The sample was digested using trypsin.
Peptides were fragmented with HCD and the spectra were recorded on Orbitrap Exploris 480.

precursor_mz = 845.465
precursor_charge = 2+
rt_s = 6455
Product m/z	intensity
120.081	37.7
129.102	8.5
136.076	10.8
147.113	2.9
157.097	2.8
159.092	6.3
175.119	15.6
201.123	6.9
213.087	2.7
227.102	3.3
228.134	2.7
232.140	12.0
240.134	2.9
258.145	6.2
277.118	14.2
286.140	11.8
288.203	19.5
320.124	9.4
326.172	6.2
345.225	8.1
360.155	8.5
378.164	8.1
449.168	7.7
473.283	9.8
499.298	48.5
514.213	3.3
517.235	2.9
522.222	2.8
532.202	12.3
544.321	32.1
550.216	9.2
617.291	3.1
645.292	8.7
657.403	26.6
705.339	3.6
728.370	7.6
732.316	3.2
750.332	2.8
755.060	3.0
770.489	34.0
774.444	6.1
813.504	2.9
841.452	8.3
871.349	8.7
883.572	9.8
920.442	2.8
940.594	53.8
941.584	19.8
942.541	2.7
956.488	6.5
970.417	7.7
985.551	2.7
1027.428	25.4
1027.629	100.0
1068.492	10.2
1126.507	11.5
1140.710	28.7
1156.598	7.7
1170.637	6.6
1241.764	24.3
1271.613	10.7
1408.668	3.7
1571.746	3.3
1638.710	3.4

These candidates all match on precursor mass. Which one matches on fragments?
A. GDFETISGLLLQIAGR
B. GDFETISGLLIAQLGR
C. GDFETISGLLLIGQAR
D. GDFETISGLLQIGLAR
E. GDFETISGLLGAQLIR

Candidate B: GDFETISGLLIAQLGR.

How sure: 0.99
Identified fragments:
immonium F: 120.081
y1: 175.119
IS internal: 201.123
y2: 232.140
ISG-18 internal: 240.134
ISG internal: 258.145
FE internal: 277.118
b3: 320.124
y3: 345.225
FET-18 internal: 360.155
FET internal: 378.164
b4: 449.168
y4: 473.283
a5: 522.222
b5-18: 532.202
y5: 544.321
b5: 550.216
b6-18: 645.292
y6: 657.403
b7-18: 732.316
b7: 750.332
y7: 770.489
y8: 883.572
b9: 920.442
y9: 940.594
y10: 1027.629
y11: 1140.710
y12: 1241.764